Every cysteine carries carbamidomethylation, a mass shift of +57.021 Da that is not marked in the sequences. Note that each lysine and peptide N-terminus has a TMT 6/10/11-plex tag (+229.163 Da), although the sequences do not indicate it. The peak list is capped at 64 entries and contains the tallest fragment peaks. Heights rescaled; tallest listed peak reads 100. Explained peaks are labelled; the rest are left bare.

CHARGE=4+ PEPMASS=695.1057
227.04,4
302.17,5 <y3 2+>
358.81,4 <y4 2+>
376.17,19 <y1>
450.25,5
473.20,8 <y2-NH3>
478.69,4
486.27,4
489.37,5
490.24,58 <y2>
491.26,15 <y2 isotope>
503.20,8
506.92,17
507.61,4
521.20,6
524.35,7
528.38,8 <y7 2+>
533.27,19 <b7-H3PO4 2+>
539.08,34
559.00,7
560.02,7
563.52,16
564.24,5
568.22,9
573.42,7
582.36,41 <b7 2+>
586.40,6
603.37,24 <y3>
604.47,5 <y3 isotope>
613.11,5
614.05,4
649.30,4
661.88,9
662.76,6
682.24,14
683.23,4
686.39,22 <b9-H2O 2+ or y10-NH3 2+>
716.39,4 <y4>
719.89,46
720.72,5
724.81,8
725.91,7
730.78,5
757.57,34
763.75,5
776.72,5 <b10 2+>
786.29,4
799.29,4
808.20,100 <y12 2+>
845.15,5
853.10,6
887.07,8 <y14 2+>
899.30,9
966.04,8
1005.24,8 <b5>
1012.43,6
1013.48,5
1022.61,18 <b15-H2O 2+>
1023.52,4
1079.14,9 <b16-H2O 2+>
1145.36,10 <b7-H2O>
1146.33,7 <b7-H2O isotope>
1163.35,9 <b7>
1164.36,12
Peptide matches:
1) TWT[+79.9663]FCGTPEYVAPEIILNK, 60%
2) T[+79.9663]WTFCGTPEYVAPEIILNK, 35%
Source protein: cGMP-dependent protein kinase 1 (PRKG1, Q13976)
Organism: Homo sapiens
Neutral mass: 2776.394 Da

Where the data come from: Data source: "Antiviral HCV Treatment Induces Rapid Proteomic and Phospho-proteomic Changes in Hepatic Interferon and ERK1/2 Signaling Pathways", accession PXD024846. The sample under study is from Homo sapiens. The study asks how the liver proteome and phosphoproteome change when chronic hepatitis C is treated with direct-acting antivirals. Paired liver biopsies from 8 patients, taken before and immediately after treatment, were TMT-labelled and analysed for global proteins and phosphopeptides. The sample: material: liver biopsy; clinical group: chronic hepatitis C virus infection; treatment: before and after direct-acting antiviral therapy mixed in TMT plex. Instrument: Orbitrap Fusion. Expect fragment mass errors of up to 0.5 m/z.